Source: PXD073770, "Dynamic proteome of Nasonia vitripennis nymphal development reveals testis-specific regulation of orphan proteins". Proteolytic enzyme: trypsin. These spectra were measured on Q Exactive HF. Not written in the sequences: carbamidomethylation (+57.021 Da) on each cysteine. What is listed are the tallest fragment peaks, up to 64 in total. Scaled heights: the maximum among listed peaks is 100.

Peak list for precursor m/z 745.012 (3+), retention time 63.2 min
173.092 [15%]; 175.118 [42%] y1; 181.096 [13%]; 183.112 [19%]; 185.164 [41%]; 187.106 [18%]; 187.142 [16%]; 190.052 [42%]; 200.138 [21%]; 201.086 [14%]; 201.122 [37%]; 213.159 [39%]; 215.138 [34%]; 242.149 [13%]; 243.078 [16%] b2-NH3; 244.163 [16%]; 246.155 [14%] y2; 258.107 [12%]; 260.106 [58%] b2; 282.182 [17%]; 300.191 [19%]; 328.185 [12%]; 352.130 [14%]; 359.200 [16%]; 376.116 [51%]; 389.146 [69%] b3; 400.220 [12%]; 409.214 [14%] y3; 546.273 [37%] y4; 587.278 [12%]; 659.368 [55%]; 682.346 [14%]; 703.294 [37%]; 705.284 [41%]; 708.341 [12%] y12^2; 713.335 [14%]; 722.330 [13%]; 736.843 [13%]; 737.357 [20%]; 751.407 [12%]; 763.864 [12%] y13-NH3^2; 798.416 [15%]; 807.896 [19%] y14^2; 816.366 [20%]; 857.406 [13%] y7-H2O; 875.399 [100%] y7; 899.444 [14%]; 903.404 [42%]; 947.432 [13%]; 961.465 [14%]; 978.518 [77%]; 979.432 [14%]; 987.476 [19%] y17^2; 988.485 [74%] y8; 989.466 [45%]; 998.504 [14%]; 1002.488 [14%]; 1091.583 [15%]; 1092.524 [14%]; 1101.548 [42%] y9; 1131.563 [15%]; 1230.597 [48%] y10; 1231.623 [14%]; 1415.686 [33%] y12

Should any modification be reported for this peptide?
None to report.

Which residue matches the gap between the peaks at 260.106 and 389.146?
The match is glutamate (E): gap 129.040, residue mass 129.043.

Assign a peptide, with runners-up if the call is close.
#1 MQEMVAQGQELIEAEHYAR, probability 90%

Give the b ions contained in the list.
b2 and b3.